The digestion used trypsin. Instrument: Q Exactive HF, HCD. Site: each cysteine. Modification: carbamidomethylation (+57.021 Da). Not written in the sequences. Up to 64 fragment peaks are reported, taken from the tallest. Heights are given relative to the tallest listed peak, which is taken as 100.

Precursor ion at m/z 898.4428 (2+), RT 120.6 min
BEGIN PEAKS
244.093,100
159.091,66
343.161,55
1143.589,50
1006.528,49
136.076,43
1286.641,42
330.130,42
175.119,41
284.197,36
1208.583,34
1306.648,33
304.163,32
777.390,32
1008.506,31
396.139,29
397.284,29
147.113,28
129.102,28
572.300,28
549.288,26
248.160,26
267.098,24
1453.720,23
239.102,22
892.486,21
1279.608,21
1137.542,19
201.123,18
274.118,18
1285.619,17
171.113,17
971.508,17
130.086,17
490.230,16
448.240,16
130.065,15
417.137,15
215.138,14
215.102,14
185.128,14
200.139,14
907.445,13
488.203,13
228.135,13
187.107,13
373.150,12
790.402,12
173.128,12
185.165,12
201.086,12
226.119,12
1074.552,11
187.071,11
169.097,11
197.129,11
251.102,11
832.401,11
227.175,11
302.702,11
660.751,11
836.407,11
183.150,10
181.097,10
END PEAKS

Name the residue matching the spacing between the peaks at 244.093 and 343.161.
Gap 99.068: valine (V), residue mass 99.068.

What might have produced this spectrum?
DQVFYHNYVNELVR
How sure: 99%

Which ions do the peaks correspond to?
Y immonium 136.076
y1 175.119
b2 244.093
b3 343.161
b4 490.230
y9++ 572.300
y7 892.486
y8 1006.528
y9 1143.589
y10 1306.648
y11 1453.720
Probable second peptide in the scan: VDDWAAETATWTAETK, 2+, precursor 897.91. Ions: y1 147.113, b2 215.102, y2 248.160, b3 330.130, y4 448.240, y5 549.288, y8 907.445, y9 1008.506, y10 1137.542, y11 1208.583, y12 1279.608